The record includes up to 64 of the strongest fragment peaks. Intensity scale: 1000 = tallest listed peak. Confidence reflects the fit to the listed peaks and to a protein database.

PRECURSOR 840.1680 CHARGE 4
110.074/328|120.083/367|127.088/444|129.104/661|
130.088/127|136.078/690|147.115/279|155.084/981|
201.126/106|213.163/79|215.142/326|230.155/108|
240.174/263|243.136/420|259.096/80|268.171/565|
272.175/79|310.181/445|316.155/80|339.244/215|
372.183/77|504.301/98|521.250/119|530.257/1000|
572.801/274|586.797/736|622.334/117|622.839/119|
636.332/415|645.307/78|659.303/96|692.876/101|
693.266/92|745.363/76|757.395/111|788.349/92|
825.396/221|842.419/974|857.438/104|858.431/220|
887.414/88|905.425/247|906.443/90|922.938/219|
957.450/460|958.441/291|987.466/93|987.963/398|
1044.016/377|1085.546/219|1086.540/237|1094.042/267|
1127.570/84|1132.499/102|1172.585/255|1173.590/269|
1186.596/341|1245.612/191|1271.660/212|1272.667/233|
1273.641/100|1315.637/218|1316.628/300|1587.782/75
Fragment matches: {"y1+": 147.115, "y2+": 310.181, "y6+": 745.363, "y7+": 842.419, "y8+": 957.450, "y9+": 1085.546, "y10+": 1186.596, "y11+": 1315.637, "y15++": 858.431, "y16++": 922.938, "y17++": 987.466, "y18++": 1044.016, "b2+": 155.084, "b3+": 268.171, "b5+": 504.301, "b8+": 857.438, "b10++": 530.257, "b11+": 1172.585, "b11++": 586.797, "b12+": 1271.660, "b12++": 636.332, "b13++": 692.876, "b14++": 757.395, "b20++": 1086.540, "y1-H2O+": 129.104, "y1-NH3+": 130.088, "y7-NH3+": 825.396, "b10-H2O++": 521.250, "a2+": 127.088, "a3+": 240.174, "int(IV)": 213.163, "int(TL)": 215.142, "int(TK)": 230.155, "int(LE)": 243.136, "int(EE)": 259.096, "int(SDL)": 316.155, "int(LEE)": 372.183, "immonium H": 110.074, "immonium Y": 136.078, "b11+ 13C": 1173.590, "b12+ 13C": 1272.667}
What it could be:
- GPIVHTDHSDLVLEEEGTLETKDPTNGYYK [90%]
Elemental formula: C147H225N37O53 | Calculated mass: 3356.6048 Da | Share of listed intensity explained: 77% | Order not fixed by the main ion series: G1-P2, V4-H5, T6-H8, S9-D10, E16-L19, T25-Y28

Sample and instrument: Species of origin: Homo sapiens. Fragmentation used: HCD.